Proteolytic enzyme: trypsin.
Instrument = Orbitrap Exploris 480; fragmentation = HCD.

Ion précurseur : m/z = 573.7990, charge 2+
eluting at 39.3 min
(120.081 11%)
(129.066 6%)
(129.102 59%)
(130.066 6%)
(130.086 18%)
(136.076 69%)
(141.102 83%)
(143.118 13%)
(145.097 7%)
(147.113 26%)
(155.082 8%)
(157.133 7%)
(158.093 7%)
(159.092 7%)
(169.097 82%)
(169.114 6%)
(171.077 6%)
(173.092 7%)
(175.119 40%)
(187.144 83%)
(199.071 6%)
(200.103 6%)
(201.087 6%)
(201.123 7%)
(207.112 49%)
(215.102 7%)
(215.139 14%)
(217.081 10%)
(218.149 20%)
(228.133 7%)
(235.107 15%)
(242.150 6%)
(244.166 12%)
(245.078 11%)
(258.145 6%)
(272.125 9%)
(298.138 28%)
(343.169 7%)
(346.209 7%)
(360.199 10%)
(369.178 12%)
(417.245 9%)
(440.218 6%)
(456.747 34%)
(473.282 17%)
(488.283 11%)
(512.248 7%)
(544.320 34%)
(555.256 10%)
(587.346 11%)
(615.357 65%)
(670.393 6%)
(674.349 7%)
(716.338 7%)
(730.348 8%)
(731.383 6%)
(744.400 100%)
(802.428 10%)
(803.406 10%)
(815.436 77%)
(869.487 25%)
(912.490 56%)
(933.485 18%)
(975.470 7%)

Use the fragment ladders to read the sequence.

The 2+ precursor at m/z 573.7990 corresponds to a neutral mass of 1145.583 Da.

y series from the C-terminal end, starting value H2O + H+ (19.018):
y1 175.119: +156.101 = R
y3 360.199: +185.080 = possibly A + N, or G + Q (order not shown)
y4 473.282: +113.083 = L/I
y5 544.320: +71.038 = A
y6 615.357: +71.037 = A
y7 744.400: +129.043 = E
y8 815.436: +71.036 = A
y9 912.490: +97.054 = P
Delta mass, final y ion to intact peptide (MH+): 234.10 = possibly A + Y, or F + S, or H + P (order not shown)

Putting the steps together: [234.10]PAEAAL[185.080]R. This is not a full sequence. Any L could be I.

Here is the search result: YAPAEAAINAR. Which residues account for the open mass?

234.10 Da is YA, whose residues add up to 234.100.
185.080 Da is NA, whose residues add up to 185.080.
The whole peptide comes to 1145.583 Da, against 1145.583 measured.

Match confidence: very high, 99%
Fragment annotation: {"y1": 175.119, "y3": 360.199, "y4": 473.282, "y5": 544.320, "y6": 615.357, "y7": 744.400, "y8": 815.436, "y9": 912.490, "y9^2+": 456.747, "b2": 235.107, "y1-NH3": 158.093, "y3-NH3": 343.169, "a2": 207.112, "int AP-CO": 141.102, "int AP": 169.097, "int AE-CO": 173.092, "int AE": 201.087, "int IN": 228.133, "int AEA": 272.125, "int PAE": 298.138, "int APAE": 369.178, "immonium Y": 136.076}
Apparently also in the isolation window: TIGAAM(+15.99)VAAGAAK/2 at m/z 574.31, with y1 147.113, b2 215.139, y2 218.149, y4 346.209, y5 417.245, y6 488.283, y11 933.485